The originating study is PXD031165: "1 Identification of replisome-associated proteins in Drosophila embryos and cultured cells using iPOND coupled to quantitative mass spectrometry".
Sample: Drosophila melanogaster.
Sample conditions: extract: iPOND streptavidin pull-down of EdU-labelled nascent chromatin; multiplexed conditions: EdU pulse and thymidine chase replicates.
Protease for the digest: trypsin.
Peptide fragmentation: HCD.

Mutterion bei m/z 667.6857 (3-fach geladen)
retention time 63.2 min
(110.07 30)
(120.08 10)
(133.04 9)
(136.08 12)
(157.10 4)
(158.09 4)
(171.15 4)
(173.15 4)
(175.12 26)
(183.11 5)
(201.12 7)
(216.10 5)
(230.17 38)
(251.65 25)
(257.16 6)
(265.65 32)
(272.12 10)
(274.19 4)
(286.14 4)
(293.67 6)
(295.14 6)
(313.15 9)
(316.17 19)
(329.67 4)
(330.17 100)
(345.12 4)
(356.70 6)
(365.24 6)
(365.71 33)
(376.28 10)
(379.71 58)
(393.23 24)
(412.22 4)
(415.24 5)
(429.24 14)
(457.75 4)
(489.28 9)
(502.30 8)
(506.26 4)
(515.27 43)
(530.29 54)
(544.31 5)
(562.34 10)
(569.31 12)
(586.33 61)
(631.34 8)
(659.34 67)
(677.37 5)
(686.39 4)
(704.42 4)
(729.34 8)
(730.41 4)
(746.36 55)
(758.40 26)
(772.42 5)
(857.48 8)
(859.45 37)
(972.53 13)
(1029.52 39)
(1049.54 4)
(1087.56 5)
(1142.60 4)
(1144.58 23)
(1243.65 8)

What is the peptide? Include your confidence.
(+229.16)-YHEVVGDIIC(+57.02)PSQVR
Posterior probability: 0.99

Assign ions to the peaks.
b3 2+ (330.17), b3 (659.34), y5 (586.33), b4 2+ (379.71), y6 (746.36), b2 (530.29), b7 2+ (515.27), b7 (1029.52), tag ion (230.17), y7 (859.45), b2 2+ (265.65), immonium H (110.07), b4 (758.40), y1 (175.12), b1 (393.23), y10 (1144.58), b5 2+ (429.24), y8 (972.53), immonium Y (136.08), y5-NH3 (569.31), VGD internal (272.12), immonium C(cam) (133.04), y4 (489.28), PSQ internal (313.15), y11 (1243.65), y6-NH3 (729.34), a2 (502.30), b5 (857.48), a3 (631.34), y5 2+ (293.67), a1 (365.24), y2-NH3 (257.16), PSQ-H2O internal (295.14), y9 (1087.56), SQ internal (216.10), PSQV internal (412.22), b7-H2O 2+ (506.26), y1-NH3 (158.09), a4 (730.41), b6 2+ (457.75), VG internal (157.10), C(+57.02)PS internal (345.12), y2 (274.19), GDI internal (286.14), b8 (1142.60)

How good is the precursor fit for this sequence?
The mass error is 0.0 ppm, as the calculated m/z is 667.6857.

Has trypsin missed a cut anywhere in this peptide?
Zero missed sites.